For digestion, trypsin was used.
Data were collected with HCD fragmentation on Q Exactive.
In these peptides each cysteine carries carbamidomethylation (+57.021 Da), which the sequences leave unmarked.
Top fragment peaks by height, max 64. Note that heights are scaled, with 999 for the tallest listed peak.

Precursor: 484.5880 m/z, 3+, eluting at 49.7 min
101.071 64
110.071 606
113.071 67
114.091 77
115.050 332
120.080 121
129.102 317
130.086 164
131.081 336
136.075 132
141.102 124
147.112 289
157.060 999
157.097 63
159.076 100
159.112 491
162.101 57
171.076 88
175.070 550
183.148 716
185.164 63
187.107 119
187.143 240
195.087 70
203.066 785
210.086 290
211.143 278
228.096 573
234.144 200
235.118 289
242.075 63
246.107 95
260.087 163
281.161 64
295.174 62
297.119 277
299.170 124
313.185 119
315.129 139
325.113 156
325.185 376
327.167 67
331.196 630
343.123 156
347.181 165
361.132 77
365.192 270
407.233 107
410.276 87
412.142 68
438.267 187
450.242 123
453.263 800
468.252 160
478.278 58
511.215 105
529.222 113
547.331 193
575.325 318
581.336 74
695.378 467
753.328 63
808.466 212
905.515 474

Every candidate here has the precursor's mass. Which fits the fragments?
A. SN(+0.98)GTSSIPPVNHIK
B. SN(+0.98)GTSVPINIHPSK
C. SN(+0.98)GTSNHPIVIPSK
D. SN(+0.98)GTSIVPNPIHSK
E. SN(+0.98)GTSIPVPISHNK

Candidate B: SN(+0.98)GTSVPINIHPSK.

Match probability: 0.98
Peak assignments:
imm H 110.071
y1-H2O 129.102
y1-NH3 130.086
int. GT-CO 131.081
y1 147.112
y3-H2O^2 157.097
int. GT 159.076
int. SV-CO 159.112
a2 175.070
int. PI-CO 183.148
int. SV 187.107
b2 203.066
int. PI 211.143
int. GTS-H2O 228.096
y2 234.144
int. HP 235.118
b3-H2O 242.075
int. GTS 246.107
b3 260.087
y3-H2O 313.185
int. PIN 325.185
y3 331.196
b4-H2O 343.123
b4 361.132
int. NIH 365.192
int. PINI 438.267
y4-H2O 450.242
y8^2 453.263
y4 468.252
int. INIH 478.278
b6-H2O 529.222
int. PINIH 575.325
y5 581.336
y6 695.378
y7 808.466
y8 905.515